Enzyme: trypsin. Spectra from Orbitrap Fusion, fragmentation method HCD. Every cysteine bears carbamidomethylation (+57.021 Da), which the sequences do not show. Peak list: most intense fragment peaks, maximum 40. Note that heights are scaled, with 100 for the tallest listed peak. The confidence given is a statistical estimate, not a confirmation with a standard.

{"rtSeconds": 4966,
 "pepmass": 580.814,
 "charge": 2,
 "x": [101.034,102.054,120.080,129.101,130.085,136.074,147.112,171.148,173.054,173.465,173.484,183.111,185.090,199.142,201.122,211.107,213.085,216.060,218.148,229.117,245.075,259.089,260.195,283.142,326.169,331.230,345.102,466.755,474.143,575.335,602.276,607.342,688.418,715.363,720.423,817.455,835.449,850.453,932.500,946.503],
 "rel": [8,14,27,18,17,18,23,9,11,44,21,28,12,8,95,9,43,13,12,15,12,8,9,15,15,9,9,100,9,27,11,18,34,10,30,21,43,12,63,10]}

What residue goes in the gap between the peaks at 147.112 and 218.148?
The interval measures 71.036 and matches alanine (A), residue mass 71.037.

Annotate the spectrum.
y1: 147.112
y2: 218.148
y3: 331.230
y5: 607.342
y6: 720.423
y7: 835.449
y8: 932.500
y8^2+: 466.755
b2: 229.117
b3: 326.169
y1-H2O: 129.101
y1-NH3: 130.085
b2-H2O: 211.107
a1: 102.054
a2: 201.122
int PD-CO: 185.090
int PD: 213.085
int PDLFE: 602.276
int PDLFEL: 715.363
immonium F: 120.080

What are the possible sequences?
EVPDLFELAK
ID confidence: high, 99%
Competing matches: none

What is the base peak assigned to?
At m/z 466.755: y8^2+, corresponding to the last 8 residues (PDLFELAK), charge 2+.

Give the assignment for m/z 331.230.
m/z 331.230, ion y3, the last 3 residues (LAK), charge 1+.

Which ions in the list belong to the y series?
y1, y2, y3, y5, y6, y7 and y8.

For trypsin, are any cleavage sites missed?
None were missed.